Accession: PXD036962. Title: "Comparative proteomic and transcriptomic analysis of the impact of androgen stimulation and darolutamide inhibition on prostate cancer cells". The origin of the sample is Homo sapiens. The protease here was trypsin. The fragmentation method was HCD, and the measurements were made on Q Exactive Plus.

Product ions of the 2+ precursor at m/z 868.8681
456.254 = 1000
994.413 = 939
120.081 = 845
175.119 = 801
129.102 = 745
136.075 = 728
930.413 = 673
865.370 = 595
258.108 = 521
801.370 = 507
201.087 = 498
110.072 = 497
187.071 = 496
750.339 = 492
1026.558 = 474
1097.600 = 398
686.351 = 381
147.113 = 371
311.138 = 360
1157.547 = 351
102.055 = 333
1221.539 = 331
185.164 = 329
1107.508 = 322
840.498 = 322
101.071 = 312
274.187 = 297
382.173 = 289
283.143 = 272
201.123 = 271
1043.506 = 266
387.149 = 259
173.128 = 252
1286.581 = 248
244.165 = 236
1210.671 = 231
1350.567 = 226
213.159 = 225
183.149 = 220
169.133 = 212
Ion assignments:
102.06 immonium E
175.12 y(1)
187.07 b(2)
258.11 b(3)
274.19 y(2)
387.15 b(4)
750.34 y(6)
801.37 y(7)-64
865.37 y(7)
930.41 y(8)-64
994.41 y(8)
1107.51 y(9)
1157.55 y(10)-64
1221.54 y(10)
1286.58 y(11)-64
1350.57 y(11)
Top hit: ADAEENLEDAM[Oxidation]EEVR
Confidence: confident
Chemical formula: C68H109N19O32S
Intensity explained: 43%
Bond coverage: 10 of 14
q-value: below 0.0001
Precursor neutral mass: 1735.722 Da
Order taken from the database: A1-D2, A10-E13